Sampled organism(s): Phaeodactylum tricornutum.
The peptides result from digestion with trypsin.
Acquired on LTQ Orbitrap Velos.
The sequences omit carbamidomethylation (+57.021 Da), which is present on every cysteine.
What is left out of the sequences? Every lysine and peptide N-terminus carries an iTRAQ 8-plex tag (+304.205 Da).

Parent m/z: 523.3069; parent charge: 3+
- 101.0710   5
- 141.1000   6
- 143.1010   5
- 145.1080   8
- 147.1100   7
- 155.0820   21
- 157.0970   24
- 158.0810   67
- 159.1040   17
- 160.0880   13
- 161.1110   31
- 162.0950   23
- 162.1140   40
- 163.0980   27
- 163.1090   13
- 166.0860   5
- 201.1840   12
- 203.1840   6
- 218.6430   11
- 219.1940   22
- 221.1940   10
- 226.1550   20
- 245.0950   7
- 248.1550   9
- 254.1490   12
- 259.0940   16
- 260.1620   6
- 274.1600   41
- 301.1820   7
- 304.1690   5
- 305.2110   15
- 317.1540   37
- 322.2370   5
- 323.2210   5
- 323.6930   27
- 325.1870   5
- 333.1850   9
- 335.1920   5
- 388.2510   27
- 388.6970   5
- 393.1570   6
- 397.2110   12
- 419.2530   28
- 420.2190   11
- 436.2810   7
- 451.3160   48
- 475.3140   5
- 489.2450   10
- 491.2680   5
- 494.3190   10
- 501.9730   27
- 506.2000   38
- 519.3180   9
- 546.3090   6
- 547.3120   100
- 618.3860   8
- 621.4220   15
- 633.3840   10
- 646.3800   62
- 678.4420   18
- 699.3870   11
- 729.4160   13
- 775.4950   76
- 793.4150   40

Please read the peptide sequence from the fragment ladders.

Converting the precursor at m/z 523.3069 (3+) to neutral mass gives 1566.899 Da.

y ladder, starting at 19.018 for water plus a proton, read from the C-terminus:
y1 451.3160: +432.2982 = K(+304.21)
y3 621.4220: +170.1060 = maybe A + V, or G + L/I; order not shown
y4 678.4420: +57.0200 = G
y5 775.4950: +97.0530 = P
MH+ exceeds the last y ion by 792.41, corresponding to a gap, left open

Start at 1.007 (a proton) and follow the b series from the N-terminus:
b1 419.2530: +418.2457 = N with the terminal +304.21
b2 547.3120: +128.0590 = Q
b3 646.3800: +99.0680 = V
b4 793.4150: +147.0350 = M(+15.99)

That gives NQVM[+15.9949]PG[170.1060 Da]K; these steps do not settle the rest.

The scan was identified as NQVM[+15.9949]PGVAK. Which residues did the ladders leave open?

Gap 170.1060 -> VA (170.106)
Its calculated mass is 1566.901 Da, and the precursor gives 1566.899.

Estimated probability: 0.99
Annotation: 101.07 = Imm-Q, 254.15 = PGV internal, 305.21 = tag ion, 325.19 = PGVA internal, 388.25 = y5++, 419.25 = b1, 451.32 = y1, 501.97 = prec-CH4SO+++, 519.32 = a2, 547.31 = b2, 618.39 = a3, 621.42 = y3, 646.38 = b3, 678.44 = y4, 729.42 = b4-CH4SO, 775.50 = y5, 793.42 = b4